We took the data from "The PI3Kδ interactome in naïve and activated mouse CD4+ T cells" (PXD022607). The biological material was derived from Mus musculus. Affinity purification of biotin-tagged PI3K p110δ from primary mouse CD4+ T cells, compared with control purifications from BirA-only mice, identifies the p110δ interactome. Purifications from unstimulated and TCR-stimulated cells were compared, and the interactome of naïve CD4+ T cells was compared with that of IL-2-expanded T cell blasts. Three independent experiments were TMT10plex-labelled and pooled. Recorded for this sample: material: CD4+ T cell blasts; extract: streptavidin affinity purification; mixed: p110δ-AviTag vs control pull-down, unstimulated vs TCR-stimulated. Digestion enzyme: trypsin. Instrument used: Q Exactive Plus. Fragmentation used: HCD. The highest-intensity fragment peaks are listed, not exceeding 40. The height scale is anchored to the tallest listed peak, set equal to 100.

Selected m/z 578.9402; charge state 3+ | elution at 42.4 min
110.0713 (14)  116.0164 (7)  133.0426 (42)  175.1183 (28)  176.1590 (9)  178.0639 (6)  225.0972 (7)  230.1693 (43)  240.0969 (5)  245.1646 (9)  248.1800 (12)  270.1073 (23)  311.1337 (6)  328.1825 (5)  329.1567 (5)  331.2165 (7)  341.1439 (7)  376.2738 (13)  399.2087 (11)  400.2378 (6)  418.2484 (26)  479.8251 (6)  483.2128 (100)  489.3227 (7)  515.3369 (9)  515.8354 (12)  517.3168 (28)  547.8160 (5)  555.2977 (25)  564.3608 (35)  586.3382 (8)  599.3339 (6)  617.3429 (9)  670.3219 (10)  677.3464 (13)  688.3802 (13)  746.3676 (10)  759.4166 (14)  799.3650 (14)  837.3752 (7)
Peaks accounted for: 175.1183 is y1, 399.2087 is y3, 555.2977 is y5, 670.3219 is y6, 799.3650 is y7, 331.2165 is b1, 418.2484 is b2, 517.3168 is b3, 677.3464 is b4, 837.3752 is b5, 400.2378 is b2-H2O, 489.3227 is a3, 110.0713 is immonium H, 133.0426 is immonium C(cam), 230.1693 is cleaved tag
Proposed peptide: (+229.16)-TSVC(+57.02)C(+57.02)VEDGVSHR
P(correct): 99%
Modified residues: a TMT 6/10/11-plex tag on the N-terminus, carbamidomethylation on C4 and carbamidomethylation on C5 | Monoisotopic mass: 1733.8028 Da | Error: -2.3 ppm | Share of listed intensity explained: 45% | Source protein: Actin-related protein 8 (Actr8, Q8R2S9) | Residues: 289-301 | Species: Mus musculus | Precursor neutral mass: 1733.799 Da | Order not fixed by the main ion series: G9-V10, S11-H12